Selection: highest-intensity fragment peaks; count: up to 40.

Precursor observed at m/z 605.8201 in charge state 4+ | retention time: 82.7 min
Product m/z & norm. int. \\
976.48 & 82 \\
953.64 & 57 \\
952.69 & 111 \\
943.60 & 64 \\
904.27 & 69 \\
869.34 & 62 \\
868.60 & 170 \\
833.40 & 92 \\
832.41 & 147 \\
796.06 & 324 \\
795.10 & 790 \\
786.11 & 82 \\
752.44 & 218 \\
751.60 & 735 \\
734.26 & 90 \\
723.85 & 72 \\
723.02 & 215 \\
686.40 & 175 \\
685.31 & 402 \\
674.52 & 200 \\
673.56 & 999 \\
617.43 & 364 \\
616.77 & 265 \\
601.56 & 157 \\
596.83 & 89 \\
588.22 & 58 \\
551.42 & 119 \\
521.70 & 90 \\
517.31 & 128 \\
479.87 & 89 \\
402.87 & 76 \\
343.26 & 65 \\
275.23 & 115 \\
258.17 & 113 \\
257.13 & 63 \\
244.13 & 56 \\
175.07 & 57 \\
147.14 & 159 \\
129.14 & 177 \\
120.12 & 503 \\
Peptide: SSTKLPAFSGVIMNREENAIQK
Confidence: 99%
Alternatives: none close
PTMs: none | Theoretical neutral mass: 2419.2529 Da | Precursor mass error: -0.7 ppm | Share of listed intensity explained: 77% | Bond coverage: 11 of 21 | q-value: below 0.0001 | Organism: Mus musculus | Neutral mass: 2419.251 Da | Order not shown by the fragments: T3-L5, I12-M13, N14-I20
Marked peaks:
673.56 y11^2
795.10 y14^2
751.60 y13^2
120.12 Imm-F
685.31 b7
616.77 y10^2 or b17^3
723.02 y12^2
129.14 y1-18
686.40 b7 iso1
868.60 y15^2
147.14 y1
601.56 parent-18^4
832.41 b8
517.31 b5
551.42 y9^2
275.23 y2
258.17 y2-17 or b3-18
952.69 y17^2
833.40 b8 iso1
786.11 y14-18^2
976.48 b10
904.27 y16^2
343.26 b7^2
943.60 y17-18^2
257.13 y2-18
175.07 b2

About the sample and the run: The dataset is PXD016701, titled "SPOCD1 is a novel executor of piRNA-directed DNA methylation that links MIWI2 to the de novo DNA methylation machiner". Derived from Mus musculus. Sample conditions: material: foetal testis; time: embryonic day 16.5; genotype: Spocd1 HA-tagged (Spocd1HA/+); treatment: benzonase; extract: anti-HA immunoprecipitation. For digestion, trypsin was used. Mass spectrometer Orbitrap Fusion Lumos, fragmentation HCD. Expect fragment mass errors of up to 0.5 m/z.